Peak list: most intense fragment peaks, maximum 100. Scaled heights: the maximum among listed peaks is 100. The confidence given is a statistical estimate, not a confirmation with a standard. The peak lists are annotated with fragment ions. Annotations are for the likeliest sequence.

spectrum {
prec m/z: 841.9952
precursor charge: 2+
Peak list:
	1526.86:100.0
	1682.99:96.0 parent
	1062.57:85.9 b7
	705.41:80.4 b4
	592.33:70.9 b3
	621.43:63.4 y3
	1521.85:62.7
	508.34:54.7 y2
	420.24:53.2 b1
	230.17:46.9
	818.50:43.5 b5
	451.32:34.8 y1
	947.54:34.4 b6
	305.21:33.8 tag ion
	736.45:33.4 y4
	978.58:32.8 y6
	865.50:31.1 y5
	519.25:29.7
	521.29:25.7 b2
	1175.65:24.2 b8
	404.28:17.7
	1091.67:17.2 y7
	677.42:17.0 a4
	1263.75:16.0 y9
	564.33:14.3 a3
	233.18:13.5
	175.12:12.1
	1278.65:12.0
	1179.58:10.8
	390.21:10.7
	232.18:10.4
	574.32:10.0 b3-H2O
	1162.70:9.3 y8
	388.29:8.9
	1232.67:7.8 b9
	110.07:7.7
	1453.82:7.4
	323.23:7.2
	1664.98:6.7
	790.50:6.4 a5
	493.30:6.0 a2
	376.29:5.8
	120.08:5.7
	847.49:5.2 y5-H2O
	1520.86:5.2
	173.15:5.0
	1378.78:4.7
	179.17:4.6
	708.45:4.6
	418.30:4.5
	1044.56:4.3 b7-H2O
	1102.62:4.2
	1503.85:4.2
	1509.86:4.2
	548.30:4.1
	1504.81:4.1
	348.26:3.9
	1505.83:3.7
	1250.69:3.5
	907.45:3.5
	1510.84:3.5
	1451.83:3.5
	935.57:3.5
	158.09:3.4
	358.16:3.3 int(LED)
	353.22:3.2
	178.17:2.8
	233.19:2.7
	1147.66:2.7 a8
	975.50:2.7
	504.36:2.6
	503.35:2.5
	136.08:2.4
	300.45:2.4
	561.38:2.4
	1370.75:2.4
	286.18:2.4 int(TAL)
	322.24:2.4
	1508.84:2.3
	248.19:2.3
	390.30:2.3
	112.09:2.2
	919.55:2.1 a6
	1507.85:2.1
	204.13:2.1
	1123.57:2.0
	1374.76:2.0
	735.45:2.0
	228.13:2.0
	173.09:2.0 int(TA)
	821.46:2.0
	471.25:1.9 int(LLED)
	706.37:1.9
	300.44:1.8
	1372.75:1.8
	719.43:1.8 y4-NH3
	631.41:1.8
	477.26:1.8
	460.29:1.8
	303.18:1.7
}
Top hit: (+304.21)-DTALLEDLGK(+304.21)
Conf.: 99%
Other candidates: none close
Elemental formula: C62[13C]14H129N13[15N]4O24; Source protein: Methyltransferase-like 26 (METTL26, Q96S19); Location: 171-180; Species: Homo sapiens

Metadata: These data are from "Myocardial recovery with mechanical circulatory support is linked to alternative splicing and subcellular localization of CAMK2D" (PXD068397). Organism(s): Homo sapiens. Cleaved with trypsin. Which instrument? Q Exactive HF-X. These are deconvoluted peaks, so an ion of higher charge, the precursor included, can appear at its 1+ m/z.